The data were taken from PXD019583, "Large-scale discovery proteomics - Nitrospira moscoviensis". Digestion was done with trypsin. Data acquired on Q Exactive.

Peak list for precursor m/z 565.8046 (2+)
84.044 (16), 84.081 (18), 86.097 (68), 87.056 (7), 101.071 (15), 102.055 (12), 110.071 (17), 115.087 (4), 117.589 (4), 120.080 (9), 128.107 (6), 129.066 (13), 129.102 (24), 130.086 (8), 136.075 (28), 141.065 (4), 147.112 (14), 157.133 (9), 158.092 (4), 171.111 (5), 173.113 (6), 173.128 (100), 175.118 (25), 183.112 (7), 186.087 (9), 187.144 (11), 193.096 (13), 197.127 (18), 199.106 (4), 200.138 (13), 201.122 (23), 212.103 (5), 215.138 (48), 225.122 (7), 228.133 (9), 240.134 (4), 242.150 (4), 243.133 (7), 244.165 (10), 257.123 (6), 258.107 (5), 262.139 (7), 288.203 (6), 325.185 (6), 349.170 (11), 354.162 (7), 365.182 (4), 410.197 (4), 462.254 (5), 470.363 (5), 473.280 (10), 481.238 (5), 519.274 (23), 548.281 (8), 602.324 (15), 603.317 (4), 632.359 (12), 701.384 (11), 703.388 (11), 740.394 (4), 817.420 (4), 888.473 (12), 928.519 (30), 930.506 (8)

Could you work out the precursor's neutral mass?
Result 1129.595 Da; calc: (m/z − 1.00728) × 2.

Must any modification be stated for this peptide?
Nope.

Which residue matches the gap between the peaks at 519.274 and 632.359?
Gap of 113.085 observed, consistent with residue mass 113.084 for leucine or isoleucine (L/I).

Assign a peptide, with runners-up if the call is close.
EIANALGLSDK
Chance of being right: 99%
Could also be: nothing close

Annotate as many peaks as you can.
147.11 -> y1 +K | 262.14 -> y2 +D | 349.17 -> y3 +S | 462.25 -> y4 +L | 519.27 -> y5 +G | 632.36 -> y6 +L | 703.39 -> y7 +A | 888.47 -> y9 +AN | 243.13 -> b2 +EI | 129.10 -> y1-H2O | 130.09 -> y1-NH3 | 225.12 -> b2-H2O | 410.20 -> b4-H2O | 481.24 -> b5-H2O | 102.06 -> a1 | 215.14 -> a2 | 242.15 -> internal ALG | 257.12 -> internal ANA | 84.04 -> imm E-H2O | 84.08 -> imm K-NH3 | 86.10 -> imm L/I | 87.06 -> imm N

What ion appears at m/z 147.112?
What appears at m/z 147.112 is y1, namely the last residue (K), charge 1+.

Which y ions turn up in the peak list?
y1, y2, y3, y4, y5, y6, y7 and y9.

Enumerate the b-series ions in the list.
b2.

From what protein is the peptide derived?
Transcriptional regulatory protein DevR (DosR) (devR, A0A0K2G6X7), residues 178 to 188.